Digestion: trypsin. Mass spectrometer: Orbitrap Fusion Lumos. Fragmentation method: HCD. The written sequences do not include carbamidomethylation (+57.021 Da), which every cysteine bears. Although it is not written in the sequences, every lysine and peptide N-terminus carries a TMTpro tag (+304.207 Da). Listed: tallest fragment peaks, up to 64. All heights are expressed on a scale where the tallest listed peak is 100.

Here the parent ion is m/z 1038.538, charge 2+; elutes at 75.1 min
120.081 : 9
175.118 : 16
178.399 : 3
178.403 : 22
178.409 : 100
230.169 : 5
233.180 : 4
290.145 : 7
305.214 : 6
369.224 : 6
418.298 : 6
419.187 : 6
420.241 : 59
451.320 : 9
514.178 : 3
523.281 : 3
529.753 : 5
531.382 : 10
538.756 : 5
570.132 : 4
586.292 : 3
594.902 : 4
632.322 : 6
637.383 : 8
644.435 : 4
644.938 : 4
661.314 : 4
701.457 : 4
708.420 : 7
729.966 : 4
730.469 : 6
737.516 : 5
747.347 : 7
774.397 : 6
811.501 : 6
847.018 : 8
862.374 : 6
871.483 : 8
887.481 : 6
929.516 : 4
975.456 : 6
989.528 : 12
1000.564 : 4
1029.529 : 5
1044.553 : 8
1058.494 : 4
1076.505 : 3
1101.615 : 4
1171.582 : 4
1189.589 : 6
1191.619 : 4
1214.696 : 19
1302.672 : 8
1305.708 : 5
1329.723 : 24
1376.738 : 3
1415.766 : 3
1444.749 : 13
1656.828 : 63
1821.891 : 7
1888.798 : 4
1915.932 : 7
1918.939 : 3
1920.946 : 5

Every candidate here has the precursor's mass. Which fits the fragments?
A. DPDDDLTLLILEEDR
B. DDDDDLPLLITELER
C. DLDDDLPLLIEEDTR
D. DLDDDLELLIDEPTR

(A)
How many b and y ions match? 21 for A, 3 for B, 3 for C and 3 for D.

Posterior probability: 0.99
Assignments: 175.118 y1 | 290.145 y2 | 419.187 y3 | 661.314 y5 | 774.397 y6 | 887.481 y7 | 1000.564 y8 | 1101.615 y9 | 1214.696 y10 | 1329.723 y11 | 1444.749 y12 | 1656.828 y14 | 420.241 b1 | 632.322 b3 | 747.347 b4 | 862.374 b5 | 975.456 b6 | 1076.505 b7 | 1189.589 b8 | 1302.672 b9 | 1415.766 b10 | 1058.494 b7-H2O | 1171.582 b8-H2O | 1029.529 precursor-H2O(2+) | 305.214 tag ion